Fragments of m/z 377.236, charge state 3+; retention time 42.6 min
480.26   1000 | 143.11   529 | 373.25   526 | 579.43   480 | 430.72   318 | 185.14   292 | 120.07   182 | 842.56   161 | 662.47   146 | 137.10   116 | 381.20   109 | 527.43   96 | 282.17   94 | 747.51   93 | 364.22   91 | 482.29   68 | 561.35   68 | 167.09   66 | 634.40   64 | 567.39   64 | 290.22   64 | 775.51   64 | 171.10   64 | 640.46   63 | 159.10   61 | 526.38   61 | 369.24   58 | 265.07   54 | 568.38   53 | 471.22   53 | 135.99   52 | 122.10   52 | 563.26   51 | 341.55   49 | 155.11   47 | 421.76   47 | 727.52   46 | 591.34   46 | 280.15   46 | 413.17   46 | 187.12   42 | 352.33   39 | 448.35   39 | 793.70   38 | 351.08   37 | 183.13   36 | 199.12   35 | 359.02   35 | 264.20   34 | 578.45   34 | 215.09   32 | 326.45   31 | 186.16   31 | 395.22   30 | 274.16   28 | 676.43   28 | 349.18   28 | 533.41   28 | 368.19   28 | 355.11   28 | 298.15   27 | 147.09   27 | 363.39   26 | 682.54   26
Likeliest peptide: GLVDR[+10.0083]PLALR[+10.0083] [confident]
Modifications: a heavy SILAC label on R5 and a heavy SILAC label on R10; Calculated monoisotopic mass: 1128.6882 Da; Matched intensity: 58%; Bond coverage: 8 of 9; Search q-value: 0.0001; Protein match: Epiplakin (EPPK1, P58107); Measured neutral mass: 1128.686 Da
Fragment assignments: 185.14: y1; 298.15: y2; 369.24: y3; 482.29: y4; 579.43: y5; 290.22: y5^2+; 373.25: y6^2+; 430.72: y7^2+; 480.26: y8^2+; 171.10: b2; 381.20: b7^2+; 842.56: y7-H2O; 143.11: a2

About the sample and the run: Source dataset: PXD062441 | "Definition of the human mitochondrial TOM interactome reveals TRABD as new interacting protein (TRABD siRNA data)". Source species: Homo sapiens. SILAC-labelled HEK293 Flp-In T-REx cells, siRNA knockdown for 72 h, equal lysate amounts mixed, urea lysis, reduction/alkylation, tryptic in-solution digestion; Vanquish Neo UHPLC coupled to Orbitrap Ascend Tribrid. Conditions of this sample: strain: HEK293 Flp-In T-REx; material: whole cell lysate; medium: SILAC DMEM high glucose with 10% dialyzed FBS; time: 72 h after siRNA transfection; silac mix: TRABD siRNA versus non-targeting siRNA. The proteins underwent trypsin digestion. For these measurements the instrument was Orbitrap Ascend and fragmentation was done by HCD. Fragments were measured at unit resolution, so match them within 0.5 m/z.